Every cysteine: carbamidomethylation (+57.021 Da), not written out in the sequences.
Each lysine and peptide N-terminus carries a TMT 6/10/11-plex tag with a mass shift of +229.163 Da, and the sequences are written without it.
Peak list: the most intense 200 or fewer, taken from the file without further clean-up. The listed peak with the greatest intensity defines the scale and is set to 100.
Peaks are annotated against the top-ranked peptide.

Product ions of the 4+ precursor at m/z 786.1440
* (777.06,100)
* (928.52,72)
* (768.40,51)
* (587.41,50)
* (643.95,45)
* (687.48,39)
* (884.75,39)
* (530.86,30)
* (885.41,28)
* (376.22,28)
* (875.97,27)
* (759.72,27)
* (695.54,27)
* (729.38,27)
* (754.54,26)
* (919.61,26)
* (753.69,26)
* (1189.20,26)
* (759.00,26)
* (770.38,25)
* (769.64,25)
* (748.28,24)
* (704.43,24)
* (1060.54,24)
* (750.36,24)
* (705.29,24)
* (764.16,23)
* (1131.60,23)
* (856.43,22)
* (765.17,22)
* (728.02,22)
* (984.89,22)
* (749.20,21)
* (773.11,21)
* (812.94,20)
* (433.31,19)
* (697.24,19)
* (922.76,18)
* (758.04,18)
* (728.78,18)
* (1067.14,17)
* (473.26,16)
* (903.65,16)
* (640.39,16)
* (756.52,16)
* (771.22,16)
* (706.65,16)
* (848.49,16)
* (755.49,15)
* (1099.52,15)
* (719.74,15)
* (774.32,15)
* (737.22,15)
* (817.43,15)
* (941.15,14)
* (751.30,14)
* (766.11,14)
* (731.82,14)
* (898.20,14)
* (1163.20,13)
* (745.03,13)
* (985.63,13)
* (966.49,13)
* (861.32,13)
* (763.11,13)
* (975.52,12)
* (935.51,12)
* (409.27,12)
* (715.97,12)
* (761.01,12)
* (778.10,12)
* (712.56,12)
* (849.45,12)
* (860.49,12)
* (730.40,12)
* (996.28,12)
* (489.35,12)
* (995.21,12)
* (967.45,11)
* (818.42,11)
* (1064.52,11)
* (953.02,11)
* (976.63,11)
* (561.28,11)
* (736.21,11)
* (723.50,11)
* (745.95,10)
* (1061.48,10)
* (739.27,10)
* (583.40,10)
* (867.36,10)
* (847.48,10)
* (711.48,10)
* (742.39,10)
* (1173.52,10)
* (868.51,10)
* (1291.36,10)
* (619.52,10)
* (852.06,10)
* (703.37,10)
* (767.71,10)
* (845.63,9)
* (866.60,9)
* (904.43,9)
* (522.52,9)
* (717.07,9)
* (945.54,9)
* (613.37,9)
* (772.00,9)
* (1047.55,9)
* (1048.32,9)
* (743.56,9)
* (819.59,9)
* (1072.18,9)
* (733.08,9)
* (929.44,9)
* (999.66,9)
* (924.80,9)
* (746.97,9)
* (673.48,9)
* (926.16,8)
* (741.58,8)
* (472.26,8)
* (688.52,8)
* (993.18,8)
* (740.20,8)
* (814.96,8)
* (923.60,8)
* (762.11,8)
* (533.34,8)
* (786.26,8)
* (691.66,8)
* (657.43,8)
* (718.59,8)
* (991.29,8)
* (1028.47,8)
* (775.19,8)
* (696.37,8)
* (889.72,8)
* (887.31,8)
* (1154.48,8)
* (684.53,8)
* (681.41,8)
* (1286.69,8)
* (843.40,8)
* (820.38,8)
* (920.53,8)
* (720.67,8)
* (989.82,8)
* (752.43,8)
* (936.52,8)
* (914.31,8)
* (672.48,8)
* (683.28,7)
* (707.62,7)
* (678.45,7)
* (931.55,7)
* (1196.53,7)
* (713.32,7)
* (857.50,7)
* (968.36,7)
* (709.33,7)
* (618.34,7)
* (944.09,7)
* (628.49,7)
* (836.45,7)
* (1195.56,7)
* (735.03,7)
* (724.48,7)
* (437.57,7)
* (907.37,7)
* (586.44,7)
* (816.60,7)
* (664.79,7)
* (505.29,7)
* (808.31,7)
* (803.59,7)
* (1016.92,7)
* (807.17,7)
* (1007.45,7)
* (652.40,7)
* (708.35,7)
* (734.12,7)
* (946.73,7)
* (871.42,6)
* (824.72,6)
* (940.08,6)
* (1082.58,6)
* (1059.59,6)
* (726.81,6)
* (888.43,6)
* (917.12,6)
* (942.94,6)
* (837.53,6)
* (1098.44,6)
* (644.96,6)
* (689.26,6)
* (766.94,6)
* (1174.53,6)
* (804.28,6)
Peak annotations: 376.22 y1, 433.31 y2, 561.28 y3, 708.35 y4, 812.94 y12(2+), 884.75 y14(2+), 928.52 y15(2+), 1163.20 y20(2+), 704.43 b4, 817.43 b5, 945.54 b7, 1060.54 b8, 530.86 b8(2+), 1173.52 b9, 587.41 b9(2+), 1286.69 b10, 643.95 b10(2+), 715.97 b12(2+), 1067.14 b18(2+), 1131.60 b19(2+), 1189.20 b20(2+), 1291.36 b22(2+), 687.48 b11(2+) or b4-NH3, 856.43 y13(2+) or b6-H2O, 946.73 b7+i, 1061.48 b8+i, 1174.53 b9+i
Possible peptides: {"VFNNIGADLLSGSESENREDGM(+15.99)QGK": "firm"}
Modifications: oxidation on M22
Formula: C125[13C]8H215N35[15N]2O48S
Calculated monoisotopic mass: 3140.5450 Da
Matched intensity: 22%
Bond coverage: 16 of 24
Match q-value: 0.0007
Species: Mus musculus
Order not fixed by the main ion series: V1-N4, G6-A7, E14-R18

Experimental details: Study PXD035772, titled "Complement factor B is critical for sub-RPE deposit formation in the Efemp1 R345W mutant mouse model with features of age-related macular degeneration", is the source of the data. Source species: Mus musculus. Digestion enzyme: trypsin. Instrument: Orbitrap Fusion Lumos, CID. Fragment m/z values are accurate only to about 0.5.